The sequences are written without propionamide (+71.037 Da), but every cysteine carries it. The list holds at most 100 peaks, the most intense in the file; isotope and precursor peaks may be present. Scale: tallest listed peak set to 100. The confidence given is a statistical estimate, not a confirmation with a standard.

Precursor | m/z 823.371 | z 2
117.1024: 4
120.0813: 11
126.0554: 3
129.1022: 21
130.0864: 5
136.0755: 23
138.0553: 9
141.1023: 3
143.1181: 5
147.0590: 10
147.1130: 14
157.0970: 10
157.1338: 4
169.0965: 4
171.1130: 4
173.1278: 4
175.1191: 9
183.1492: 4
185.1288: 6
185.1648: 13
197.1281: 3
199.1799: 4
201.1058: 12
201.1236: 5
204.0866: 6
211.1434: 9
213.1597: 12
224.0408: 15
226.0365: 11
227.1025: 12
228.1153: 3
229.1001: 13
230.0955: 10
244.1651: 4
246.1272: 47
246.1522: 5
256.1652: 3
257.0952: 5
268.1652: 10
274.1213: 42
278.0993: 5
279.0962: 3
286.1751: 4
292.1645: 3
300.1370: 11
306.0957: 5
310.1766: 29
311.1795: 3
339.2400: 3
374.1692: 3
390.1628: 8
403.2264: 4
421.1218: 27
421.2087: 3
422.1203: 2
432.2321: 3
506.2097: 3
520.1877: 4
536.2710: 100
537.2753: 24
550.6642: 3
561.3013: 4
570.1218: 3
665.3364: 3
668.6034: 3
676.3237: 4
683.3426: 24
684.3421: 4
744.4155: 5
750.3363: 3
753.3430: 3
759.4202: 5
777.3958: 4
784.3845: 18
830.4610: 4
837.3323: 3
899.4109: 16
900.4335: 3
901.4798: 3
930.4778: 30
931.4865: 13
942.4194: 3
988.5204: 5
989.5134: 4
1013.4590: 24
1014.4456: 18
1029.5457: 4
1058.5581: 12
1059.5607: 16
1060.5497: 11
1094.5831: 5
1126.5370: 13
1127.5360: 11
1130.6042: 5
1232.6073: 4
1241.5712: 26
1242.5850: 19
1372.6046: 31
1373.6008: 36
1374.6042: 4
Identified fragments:
y1	147.11
y2	310.18
y4	536.27
y5	683.34
y6	784.38
y7	899.41
y8	1013.46
y9	1126.54
y10	1241.57
y11	1372.60
b2	274.12
b4	520.19
y1-H2O	129.10
y1-NH3	130.09
y2-H2O	292.16
y3-H2O	421.21
y5-H2O	665.34
a2	246.13
internal PE	227.10
internal CM-CO	278.10
internal CM	306.10
internal FPE	374.17
internal PEY	390.16
internal CMD	421.12
immonium F	120.08
immonium Y	136.08
y2 M+1	311.18
y4 M+1	537.28
y5 M+1	684.34
y9 M+1	1127.54
y10 M+1	1242.59
y11 M+1	1373.60
y11 M+2	1374.60
Putative peptide: VCMDLNDTFPEYK - 90%
Molecular formula: C72H108N16O24S2; Species: Homo sapiens

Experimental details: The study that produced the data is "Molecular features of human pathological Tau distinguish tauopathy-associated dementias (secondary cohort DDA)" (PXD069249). Sample: Homo sapiens. Sample details: material: brain tissue, Brodmann area 39; extract: sarkosyl-insoluble fraction; clinical group: Pick's disease. Proteolytic enzyme: trypsin. Fragment spectra were generated by HCD and measured on Q Exactive HF.